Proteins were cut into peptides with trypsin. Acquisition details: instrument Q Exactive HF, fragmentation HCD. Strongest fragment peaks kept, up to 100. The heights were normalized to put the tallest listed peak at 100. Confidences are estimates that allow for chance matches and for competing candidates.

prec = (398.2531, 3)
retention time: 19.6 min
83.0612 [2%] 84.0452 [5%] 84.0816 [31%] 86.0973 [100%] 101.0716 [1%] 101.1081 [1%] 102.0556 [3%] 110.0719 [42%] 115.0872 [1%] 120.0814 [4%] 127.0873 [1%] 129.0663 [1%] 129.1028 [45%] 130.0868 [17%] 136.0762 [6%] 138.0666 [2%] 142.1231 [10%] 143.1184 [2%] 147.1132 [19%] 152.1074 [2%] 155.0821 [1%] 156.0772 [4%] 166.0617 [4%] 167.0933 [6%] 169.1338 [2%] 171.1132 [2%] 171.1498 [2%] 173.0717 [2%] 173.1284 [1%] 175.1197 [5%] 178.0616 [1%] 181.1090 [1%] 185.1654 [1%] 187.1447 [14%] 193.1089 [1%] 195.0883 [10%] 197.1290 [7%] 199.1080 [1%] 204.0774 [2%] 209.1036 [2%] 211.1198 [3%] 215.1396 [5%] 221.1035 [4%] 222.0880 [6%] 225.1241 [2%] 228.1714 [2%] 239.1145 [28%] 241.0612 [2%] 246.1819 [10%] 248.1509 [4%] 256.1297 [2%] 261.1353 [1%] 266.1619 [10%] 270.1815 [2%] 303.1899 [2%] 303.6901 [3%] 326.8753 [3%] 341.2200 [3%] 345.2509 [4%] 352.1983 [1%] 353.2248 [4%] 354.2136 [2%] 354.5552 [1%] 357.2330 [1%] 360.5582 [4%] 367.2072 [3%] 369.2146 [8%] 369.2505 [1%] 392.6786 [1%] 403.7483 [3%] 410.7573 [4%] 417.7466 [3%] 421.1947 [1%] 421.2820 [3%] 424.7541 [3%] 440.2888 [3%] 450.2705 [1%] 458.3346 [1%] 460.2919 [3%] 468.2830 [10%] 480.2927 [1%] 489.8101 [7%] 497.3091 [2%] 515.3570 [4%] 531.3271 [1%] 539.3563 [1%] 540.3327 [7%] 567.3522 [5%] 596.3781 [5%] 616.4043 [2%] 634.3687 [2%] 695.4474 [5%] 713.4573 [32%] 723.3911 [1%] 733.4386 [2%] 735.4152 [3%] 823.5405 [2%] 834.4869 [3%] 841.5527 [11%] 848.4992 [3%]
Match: LTHKPTGIVVK
Confidence: high, 99%
Chemical formula: C55H97N15O14
Calculated mass: 1191.7339 Da
Intensity explained: 76%
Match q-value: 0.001
Neutral mass: 1191.737 Da
Residues the ladder does not order: none
Peaks accounted for:
84.0816: Imm-K-NH3
86.0973: Imm-L/I
101.1081: Imm-K
110.0719: Imm-H
129.1028: y1-H2O
130.0868: y1-NH3
143.1184: int(GI-CO)
147.1132: y1
171.1132: int(GI)
173.1284: y3++
187.1447: a2
197.1290: b2-H2O
199.1080: int(PT)
211.1198: int(TH-CO)
215.1396: b2
221.1035: int(TH-H2O)
228.1714: y2-H2O
239.1145: int(TH)
246.1819: y2
256.1297: int(PTG)
266.1619: int(HK)
270.1815: int(GIV)
326.8753: y9+++
345.2509: y3
352.1983: b3
357.2330: y7++
360.5582: y10+++
367.2072: int(THK)
369.2146: int(PTGI)
369.2505: int(GIVV)
421.2820: y8++
424.7541: b8++
458.3346: y4
468.2830: int(PTGIV)
480.2927: b4
489.8101: y9++
515.3570: y5
531.3271: y10-H2O++
540.3327: y10++
567.3522: int(PTGIVV)
616.4043: y6
695.4474: y7-H2O
713.4573: y7
735.4152: b7
823.5405: y8-H2O
841.5527: y8
848.4992: b8